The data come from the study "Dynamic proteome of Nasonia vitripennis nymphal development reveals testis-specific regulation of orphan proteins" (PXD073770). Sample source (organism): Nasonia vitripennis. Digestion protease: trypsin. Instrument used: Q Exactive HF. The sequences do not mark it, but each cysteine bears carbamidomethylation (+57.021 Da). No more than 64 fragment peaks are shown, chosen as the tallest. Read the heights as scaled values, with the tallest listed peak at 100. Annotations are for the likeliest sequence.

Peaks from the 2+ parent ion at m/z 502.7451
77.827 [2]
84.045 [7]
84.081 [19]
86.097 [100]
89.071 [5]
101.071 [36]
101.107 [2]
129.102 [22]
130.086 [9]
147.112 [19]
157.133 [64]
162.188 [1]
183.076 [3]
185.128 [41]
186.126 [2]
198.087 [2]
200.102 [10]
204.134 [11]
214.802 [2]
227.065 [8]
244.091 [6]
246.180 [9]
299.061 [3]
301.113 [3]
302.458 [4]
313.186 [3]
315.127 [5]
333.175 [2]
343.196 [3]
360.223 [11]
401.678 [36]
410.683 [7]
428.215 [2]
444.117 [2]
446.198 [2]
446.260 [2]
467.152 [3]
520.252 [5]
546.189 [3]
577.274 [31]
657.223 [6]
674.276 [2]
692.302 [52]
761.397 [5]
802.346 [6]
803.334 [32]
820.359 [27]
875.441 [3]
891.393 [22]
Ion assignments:
ion	m/z
imm(Q-NH3)	84.045
imm(K-NH3)	84.081
imm(L/I)	86.097
imm(Q)	101.071
imm(K)	101.107
y1-H2O	129.102
y1-NH3	130.086
y1	147.112
a2	157.133
b2	185.128
int AQ	200.102
int QD	244.091
y2	246.180
int QDG	301.113
b3	313.186
int AQD	315.127
y3-NH3	343.196
y3	360.223
y7-H2O^2	401.678
y7^2	410.683
b4	428.215
y8^2	446.198
y4	520.252
y5	577.274
y6	692.302
y7-H2O	802.346
y7-NH3	803.334
y7	820.359
y8	891.393
Top hit: LAQDGCNVK
Confidence in the match: firm, 99%
Modified residues: only the fixed ones; Formula: C40H69N13O15S; Theoretical neutral mass: 1003.4757 Da; Matched intensity: 90%; From protein: Large ribosomal subunit protein uL16 (100120189, A0A7M7GGK3); Taxon: Nasonia vitripennis; Residues whose order the peaks leave open: none